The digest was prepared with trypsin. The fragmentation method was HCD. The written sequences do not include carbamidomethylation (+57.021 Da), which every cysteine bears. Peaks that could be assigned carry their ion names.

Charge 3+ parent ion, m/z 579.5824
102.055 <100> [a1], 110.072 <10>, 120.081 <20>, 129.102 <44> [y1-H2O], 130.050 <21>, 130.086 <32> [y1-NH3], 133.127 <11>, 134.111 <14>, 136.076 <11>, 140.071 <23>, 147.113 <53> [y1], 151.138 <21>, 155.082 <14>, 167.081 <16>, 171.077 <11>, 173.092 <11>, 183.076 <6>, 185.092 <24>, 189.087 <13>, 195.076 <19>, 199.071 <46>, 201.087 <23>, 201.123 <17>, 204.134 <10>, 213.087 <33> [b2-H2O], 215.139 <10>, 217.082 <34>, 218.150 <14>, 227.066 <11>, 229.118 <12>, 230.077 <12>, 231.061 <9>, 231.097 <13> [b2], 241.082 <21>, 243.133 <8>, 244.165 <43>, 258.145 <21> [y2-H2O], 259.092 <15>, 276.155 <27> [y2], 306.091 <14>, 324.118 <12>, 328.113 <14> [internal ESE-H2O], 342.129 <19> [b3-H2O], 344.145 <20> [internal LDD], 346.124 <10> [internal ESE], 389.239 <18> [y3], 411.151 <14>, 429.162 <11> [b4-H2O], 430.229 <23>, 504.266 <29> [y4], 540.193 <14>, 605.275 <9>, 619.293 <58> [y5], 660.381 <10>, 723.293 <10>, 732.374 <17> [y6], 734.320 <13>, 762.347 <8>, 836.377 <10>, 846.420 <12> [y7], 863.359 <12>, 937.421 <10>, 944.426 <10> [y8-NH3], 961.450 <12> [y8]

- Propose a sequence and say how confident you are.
  ETESEAEDNLDDLEK
Match confidence: 99%

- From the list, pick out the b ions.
  b2.

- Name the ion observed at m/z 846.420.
  m/z 846.420 is labelled y7, which refers to the last 7 residues (NLDDLEK), charge 1+.

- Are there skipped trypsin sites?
  Zero.